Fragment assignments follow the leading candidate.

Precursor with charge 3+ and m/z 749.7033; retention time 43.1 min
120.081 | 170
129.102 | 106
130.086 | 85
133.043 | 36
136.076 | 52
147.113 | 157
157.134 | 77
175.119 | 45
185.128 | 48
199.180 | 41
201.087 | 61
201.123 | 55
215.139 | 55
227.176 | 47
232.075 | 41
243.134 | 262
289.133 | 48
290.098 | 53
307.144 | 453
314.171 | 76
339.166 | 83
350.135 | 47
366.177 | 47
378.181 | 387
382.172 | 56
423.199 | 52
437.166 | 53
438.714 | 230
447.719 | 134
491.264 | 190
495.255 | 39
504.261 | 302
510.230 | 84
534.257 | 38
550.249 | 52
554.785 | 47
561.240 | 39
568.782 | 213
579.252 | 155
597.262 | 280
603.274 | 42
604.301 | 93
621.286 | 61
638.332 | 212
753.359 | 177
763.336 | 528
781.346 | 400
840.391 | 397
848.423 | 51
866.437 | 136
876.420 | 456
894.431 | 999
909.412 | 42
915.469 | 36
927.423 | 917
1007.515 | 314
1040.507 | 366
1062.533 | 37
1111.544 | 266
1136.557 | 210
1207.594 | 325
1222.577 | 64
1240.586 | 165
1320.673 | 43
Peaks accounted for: 147.113 [y1] | 307.144 [y2] | 378.181 [y3] | 491.264 [y4] | 638.332 [y5] | 753.359 [y6] | 840.391 [y7] | 927.423 [y8] | 1040.507 [y9] | 1111.544 [y10] | 1240.586 [y11] | 366.177 [b3] | 423.199 [b4] | 510.230 [b5] | 597.262 [b6] | 781.346 [b8] | 894.431 [b9] | 447.719 [b9++] | 1007.515 [b10] | 504.261 [b10++] | 1136.557 [b11] | 568.782 [b11++] | 1207.594 [b12] | 604.301 [b12++] | 1320.673 [b13] | 129.102 [y1-H2O] | 130.086 [y1-NH3] | 289.133 [y2-H2O] | 909.412 [y8-H2O] | 1222.577 [y11-H2O] | 579.252 [b6-H2O] | 763.336 [b8-H2O] | 382.172 [b8-H2O++] | 876.420 [b9-H2O] | 438.714 [b9-H2O++] | 495.255 [b10-H2O++] | 201.123 [a2] | 866.437 [a9] | 157.134 [int(AL-CO)] | 185.128 [int(AL)] | 199.180 [int(LL-CO)] | 201.087 [int(EA)] | 215.139 [int(LE-CO)] | 227.176 [int(LL)] | 232.075 [int(AC(cam))] | 243.134 [int(LE)] | 290.098 [int(SSD)] | 314.171 [int(LEA)] | 350.135 [int(SDF)] | 437.166 [int(SSDF)] | 120.081 [imm. F] | 133.043 [imm. C(cam)]
Ranking: {"(ac)-VSHGSSPSLLEALSSDFLAC(cam)K": "99%"}
Modified residues: acetylation on the N-terminus and carbamidomethylation on C20
Chemical formula: C97H155N25O34S
Precursor error: -0.4 ppm
Matched intensity: 95%
Bonds covered: 17 of 20
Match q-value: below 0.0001
Protein: E3 ubiquitin-protein ligase TRIM56 (TRIM56, Q9BRZ2)
Species: Homo sapiens

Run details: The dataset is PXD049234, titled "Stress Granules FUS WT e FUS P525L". Source species: Homo sapiens. Protein digestion was performed with trypsin. The peptide ions were fragmented by HCD; the mass spectrometer was Orbitrap Exploris 480.